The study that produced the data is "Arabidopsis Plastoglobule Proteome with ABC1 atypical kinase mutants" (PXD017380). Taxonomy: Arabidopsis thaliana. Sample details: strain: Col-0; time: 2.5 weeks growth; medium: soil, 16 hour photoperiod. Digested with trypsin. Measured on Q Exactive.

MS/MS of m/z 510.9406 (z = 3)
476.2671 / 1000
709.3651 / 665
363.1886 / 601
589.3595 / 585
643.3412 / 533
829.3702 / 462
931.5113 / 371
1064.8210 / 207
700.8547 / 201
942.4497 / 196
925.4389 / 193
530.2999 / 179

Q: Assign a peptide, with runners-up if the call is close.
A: LNEDKNDLILSEK - 0.99

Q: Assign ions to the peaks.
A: 363.1886 (y3); 476.2671 (y4); 530.2999 (y9++); 589.3595 (y5); 643.3412 (y11-H2O++); 700.8547 (y12-NH3++); 709.3651 (y12++); 829.3702 (b7); 925.4389 (b8-NH3); 931.5113 (y8); 942.4497 (b8)

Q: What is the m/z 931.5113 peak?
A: Ion: y8. m/z: 931.5113. Corresponds to the last 8 residues (NDLILSEK), charge 1+.

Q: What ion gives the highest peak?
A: mz=476.2671; ion=y4; description=the last 4 residues (LSEK), charge 1+

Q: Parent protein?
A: Protein PIGMENT DEFECTIVE 338, chloroplastic (PDE338, Q9M9H4), residues 339 to 351; number of other genes with the same peptide: 2.